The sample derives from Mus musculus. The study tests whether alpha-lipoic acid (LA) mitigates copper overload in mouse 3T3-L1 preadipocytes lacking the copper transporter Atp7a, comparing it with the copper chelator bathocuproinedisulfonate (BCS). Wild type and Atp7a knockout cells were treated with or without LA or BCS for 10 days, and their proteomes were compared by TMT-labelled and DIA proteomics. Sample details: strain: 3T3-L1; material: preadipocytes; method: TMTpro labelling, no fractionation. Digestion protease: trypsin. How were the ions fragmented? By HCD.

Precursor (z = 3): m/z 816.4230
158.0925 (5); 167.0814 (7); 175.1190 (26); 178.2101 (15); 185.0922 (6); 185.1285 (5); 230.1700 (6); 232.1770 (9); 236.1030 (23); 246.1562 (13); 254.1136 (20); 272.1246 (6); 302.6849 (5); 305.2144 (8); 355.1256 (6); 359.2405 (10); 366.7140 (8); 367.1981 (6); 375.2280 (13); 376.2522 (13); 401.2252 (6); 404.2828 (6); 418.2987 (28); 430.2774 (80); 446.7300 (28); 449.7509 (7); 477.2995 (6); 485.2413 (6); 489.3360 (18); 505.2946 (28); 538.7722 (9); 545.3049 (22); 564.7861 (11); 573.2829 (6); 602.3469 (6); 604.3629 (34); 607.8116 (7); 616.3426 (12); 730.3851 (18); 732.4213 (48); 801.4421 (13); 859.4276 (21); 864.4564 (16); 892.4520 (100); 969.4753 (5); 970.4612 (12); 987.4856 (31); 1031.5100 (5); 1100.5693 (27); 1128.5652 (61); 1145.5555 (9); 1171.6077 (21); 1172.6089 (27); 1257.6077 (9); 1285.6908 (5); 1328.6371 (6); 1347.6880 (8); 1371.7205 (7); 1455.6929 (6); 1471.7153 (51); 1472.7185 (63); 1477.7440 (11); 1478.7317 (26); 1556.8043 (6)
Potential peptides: {"[+304.2071]-IADQC[+57.0215]PSSLAIQENAN[+0.9840]ALAR": "almost certain, 99%"}
Theoretical neutral mass: 2446.2447 Da
Precursor mass error: +1.0 ppm
Intensity explained: 58%
Bond coverage: 17 of 19
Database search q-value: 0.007
Protein match: Fructose-bisphosphate aldolase B (Aldob, Q91Y97)
Species: Mus musculus
Peak assignments:
892.45 b5
430.28 y4
732.42 b4
604.36 b3
987.49 y9
418.30 b1
1172.61 y11 isotope
1100.57 y10
175.12 y1
545.30 y5
1171.61 y11
859.43 y8
254.11 PSS-H2O internal
730.39 y7
489.34 b2
864.46 a5
246.16 y2
970.46 y9-NH3
616.34 y6
359.24 y3
1145.56 b8-H2O
1347.69 b10
305.21 tag ion
1371.72 y13
167.08 PS-H2O internal
272.12 PSS internal
185.09 PS internal
485.24 y9-H2O++
158.09 y1-NH3
185.13 LA internal
969.48 y9-H2O